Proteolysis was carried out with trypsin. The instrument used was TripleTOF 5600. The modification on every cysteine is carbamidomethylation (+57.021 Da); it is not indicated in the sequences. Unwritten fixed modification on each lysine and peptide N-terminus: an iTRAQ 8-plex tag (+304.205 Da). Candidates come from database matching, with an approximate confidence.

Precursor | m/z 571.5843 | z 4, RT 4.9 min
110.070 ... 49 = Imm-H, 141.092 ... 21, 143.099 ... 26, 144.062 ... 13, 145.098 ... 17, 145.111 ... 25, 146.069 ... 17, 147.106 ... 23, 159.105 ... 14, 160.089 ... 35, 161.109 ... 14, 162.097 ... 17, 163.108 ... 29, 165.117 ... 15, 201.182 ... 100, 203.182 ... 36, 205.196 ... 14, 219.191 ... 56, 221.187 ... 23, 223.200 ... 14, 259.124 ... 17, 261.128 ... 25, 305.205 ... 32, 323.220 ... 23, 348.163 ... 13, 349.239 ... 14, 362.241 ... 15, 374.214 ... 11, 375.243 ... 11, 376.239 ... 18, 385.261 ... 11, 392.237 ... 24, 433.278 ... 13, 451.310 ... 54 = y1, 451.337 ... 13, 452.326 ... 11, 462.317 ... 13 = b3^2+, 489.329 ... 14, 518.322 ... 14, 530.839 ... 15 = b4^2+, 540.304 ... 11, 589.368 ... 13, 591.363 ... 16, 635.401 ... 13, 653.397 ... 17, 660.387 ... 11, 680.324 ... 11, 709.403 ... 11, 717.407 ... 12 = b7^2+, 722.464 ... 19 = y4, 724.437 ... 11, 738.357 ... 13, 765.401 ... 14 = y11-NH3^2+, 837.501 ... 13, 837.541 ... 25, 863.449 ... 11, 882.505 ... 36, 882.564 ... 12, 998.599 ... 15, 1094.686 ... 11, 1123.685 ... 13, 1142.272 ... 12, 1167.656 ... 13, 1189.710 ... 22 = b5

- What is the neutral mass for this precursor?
  The m/z less the proton mass (1.00728), all multiplied by 4, is 2282.308 Da.

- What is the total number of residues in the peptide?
  Residues: 12.

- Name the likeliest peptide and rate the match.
  #1 KSVHEPM(+15.99)QTGLK (99%)

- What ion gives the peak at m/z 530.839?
  At m/z 530.839 the ion is b4^2+, which denotes the first 4 residues (KSVH), charge 2+.